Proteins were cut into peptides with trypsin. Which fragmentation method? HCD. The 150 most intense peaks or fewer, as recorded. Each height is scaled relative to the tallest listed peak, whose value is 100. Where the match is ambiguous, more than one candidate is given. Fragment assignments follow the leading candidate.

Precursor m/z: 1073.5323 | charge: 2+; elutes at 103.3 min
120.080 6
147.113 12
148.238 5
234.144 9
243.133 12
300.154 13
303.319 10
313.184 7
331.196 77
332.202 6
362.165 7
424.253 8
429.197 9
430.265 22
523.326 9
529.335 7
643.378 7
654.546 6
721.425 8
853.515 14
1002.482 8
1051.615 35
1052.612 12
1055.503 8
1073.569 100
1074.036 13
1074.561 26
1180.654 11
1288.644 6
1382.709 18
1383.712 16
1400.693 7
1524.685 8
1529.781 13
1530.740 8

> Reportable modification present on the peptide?
No modifications to list.

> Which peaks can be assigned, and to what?
immonium F 120.080 | y1 147.113 | y2 234.144 | int(EL) 243.133 | b3 300.154 | y3-H2O 313.184 | y3 331.196 | y3 13C 332.202 | int(PLNV) 424.253 | b4 429.197 | y4 430.265 | int(PLNVV) 523.326 | y5 529.335 | y6 643.378 | y8 853.515 | y10 1051.615 | y10 13C 1052.612 | y11 1180.654 | y13 1382.709 | y13 13C 1383.712 | y14 1529.781

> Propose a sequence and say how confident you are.
GELESTFSDEPTPLNVVPSK (99%)

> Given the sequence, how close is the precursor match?
Calculation gives m/z 1073.5311, hence an error of +1.1 ppm.

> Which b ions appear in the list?
b3 and b4.